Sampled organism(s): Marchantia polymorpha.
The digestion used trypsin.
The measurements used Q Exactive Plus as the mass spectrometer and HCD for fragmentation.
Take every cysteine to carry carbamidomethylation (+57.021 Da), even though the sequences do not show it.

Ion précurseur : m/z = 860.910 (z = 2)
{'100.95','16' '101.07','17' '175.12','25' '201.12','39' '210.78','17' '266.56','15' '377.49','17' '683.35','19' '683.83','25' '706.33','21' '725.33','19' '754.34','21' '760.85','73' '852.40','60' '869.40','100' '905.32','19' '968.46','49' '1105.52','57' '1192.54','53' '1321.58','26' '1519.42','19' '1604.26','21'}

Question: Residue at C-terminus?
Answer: R, that is, arginine.

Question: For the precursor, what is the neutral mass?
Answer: 1719.805 Da, from (m/z − 1.00728) × 2.

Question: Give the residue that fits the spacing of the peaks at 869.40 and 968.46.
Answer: A residue mass of 99.07, that of valine (V), matches the observed gap of 99.06.

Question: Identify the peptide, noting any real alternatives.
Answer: SLAQESHVYTEETAR
Confidence: 0.99

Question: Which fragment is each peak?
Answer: y(7) (869.40), y(13)++ (760.85), precursor-NH3++ (852.40), y(9) (1105.52), y(10) (1192.54), y(8) (968.46), b(2) (201.12), y(1) (175.12), y(6) (706.33), y(12)++ (725.33), imm. Q (101.07)

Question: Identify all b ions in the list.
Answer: b2.

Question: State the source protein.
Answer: thermospermine synthase (AXG93_2167s1080, A0A176W456), residues 346 to 360.

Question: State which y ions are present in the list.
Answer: y1, y6, y7, y8, y9, y10, y12 and y13.

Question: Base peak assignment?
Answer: The peak at m/z 869.40 belongs to y(7), i.e. the last 7 residues (YTEETAR), charge 1+.